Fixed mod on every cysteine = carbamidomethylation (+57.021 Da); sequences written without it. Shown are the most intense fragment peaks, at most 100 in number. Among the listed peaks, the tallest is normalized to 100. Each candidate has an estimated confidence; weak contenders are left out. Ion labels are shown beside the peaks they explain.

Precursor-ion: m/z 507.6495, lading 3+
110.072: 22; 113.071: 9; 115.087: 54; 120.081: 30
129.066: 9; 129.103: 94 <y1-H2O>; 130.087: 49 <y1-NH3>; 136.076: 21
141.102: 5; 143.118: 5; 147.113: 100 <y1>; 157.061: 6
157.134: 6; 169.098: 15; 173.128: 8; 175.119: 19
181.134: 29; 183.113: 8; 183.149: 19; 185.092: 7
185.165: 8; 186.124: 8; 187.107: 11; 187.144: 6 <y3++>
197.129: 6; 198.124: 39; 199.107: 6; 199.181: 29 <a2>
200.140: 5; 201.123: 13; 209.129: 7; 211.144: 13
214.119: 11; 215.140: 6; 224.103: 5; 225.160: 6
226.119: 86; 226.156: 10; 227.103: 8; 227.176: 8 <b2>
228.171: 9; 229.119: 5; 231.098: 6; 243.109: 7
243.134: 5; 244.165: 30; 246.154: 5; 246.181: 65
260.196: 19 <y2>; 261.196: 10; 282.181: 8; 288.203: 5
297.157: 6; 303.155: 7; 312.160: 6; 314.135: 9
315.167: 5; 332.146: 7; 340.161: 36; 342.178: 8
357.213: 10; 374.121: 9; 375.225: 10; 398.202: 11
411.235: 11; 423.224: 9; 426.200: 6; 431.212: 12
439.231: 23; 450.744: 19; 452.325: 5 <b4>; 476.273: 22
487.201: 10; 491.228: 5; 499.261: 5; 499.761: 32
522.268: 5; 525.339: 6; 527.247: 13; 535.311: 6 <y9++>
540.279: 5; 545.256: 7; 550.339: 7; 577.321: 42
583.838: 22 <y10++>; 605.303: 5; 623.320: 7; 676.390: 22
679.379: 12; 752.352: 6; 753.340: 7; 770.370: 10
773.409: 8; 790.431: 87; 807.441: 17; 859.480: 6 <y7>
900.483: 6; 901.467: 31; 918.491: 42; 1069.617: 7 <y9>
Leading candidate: LLKPPIDEEIILK [confident]
Molecular formula: C72H125N15O20
Monoisotopic mass: 1519.9225 Da
Backbone bonds with an ion: 7 of 12
Organism: Caenorhabditis elegans
Measured neutral mass: 1519.927 Da

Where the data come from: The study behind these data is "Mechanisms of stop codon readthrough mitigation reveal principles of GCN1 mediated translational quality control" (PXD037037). Species listed for the study: Caenorhabditis elegans and Homo sapiens. Proteins were digested with trypsin. Spectra were recorded on Q Exactive HF using HCD fragmentation.